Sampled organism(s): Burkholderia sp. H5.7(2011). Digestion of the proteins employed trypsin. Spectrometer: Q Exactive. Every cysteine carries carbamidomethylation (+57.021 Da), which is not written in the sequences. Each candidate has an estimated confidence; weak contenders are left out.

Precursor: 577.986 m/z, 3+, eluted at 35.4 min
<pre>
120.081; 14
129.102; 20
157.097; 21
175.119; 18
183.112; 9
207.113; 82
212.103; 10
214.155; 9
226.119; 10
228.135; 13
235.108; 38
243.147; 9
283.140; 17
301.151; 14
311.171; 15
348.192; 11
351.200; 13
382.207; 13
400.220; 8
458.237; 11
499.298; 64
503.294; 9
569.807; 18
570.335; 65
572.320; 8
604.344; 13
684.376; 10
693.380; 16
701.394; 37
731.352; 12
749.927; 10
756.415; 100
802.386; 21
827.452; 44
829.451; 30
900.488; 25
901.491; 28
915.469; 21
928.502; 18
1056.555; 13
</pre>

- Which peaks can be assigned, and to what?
  175.119 is y1 +R, 503.294 is y4 +LQS, 604.344 is y5 +T, 701.394 is y6 +P, 351.200 is y6^2, 829.451 is y8 +GA, 900.488 is y9 +A, 235.108 is b2 +SF, 348.192 is b3 +I, 243.147 is y4-H2O^2, 207.113 is a2, 226.119 is int(GAP), 120.081 is imm. F, 901.491 is y9+i

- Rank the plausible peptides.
  SFILENKAGAPTLQSR
Estimated confidence: confident
Probably co-isolated: QLIACLAPDR, 2+, precursor 578.81. Ions: 458.237 is y4, 731.352 is y6, 802.386 is y7, 915.469 is y8